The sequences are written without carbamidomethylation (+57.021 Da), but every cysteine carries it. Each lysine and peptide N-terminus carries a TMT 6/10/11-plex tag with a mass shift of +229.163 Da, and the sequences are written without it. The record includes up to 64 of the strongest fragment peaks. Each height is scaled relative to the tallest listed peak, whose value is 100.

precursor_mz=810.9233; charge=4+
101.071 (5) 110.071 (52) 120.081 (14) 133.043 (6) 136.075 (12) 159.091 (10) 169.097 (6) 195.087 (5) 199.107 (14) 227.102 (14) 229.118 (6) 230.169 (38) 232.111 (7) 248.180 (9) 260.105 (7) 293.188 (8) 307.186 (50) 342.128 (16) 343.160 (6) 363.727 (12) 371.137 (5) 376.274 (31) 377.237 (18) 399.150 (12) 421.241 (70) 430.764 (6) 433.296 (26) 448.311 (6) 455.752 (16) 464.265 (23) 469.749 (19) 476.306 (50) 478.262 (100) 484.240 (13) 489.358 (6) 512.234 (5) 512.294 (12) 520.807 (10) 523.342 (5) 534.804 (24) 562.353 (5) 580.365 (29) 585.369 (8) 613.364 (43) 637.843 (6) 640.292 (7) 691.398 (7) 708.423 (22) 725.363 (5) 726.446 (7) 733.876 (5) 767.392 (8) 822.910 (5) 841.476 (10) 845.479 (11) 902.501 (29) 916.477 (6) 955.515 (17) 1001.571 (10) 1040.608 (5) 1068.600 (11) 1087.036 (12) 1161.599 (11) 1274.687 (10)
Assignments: 101.07 [immonium Q]; 110.07 [immonium H]; 120.08 [immonium F]; 133.04 [immonium C(cam)]; 195.09 [int(GH)]; 199.11 [int(PE-CO)]; 227.10 [int(PE)]; 229.12 [int(LD)]; 230.17 [whole tag]; 232.11 [int(CV-CO)]; 260.11 [int(CV)]; 307.19 [b3^2]; 342.13 [int(PED)]; 343.16 [int(LDN)]; 363.73 [b4^2]; 376.27 [y1]; 377.24 [b1]; 399.15 [int(PEDG)]; 421.24 [b5^2]; 433.30 [y2]; 448.31 [a2]; 469.75 [b6-NH3^2]; 476.31 [b2]; 478.26 [b6^2]; 512.23 [int(PEDGL)]; 534.80 [b7^2]; 562.35 [y3-H2O]; 580.37 [y3]; 585.37 [a3]; 613.36 [b3]; 637.84 [y9^2]; 640.29 [int(PEDGLQ)]; 691.40 [y4-NH3]; 708.42 [y4]; 725.36 [b11-NH3^2]; 726.45 [b4]; 733.88 [b11^2]; 767.39 [y11^2]; 822.91 [y12-NH3^2]; 841.48 [b5]; 845.48 [y5]; 902.50 [y6]; 916.48 [y14^2]; 955.52 [b6]; 1001.57 [y7]; 1040.61 [a7]; 1068.60 [b7]; 1087.04 [y17^2]; 1161.60 [y8]; 1274.69 [y9]
Leading candidate: FVHLDNLPEDGLQCVLCVGHQFGK
Reliability: 0.99
Monoisotopic mass: 3239.6626 Da; Matched intensity: 87%; Backbone bonds with an ion: 19 of 23; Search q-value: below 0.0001

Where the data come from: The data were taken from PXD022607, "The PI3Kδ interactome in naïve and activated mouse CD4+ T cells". The origin of the sample is Mus musculus. Conditions of this sample: material: CD4+ T cell blasts; extract: streptavidin affinity purification; mixed: p110δ-AviTag vs control pull-down, unstimulated vs TCR-stimulated. For digestion, trypsin was used. The mass spectrometer used was Q Exactive Plus, with HCD as the fragmentation method.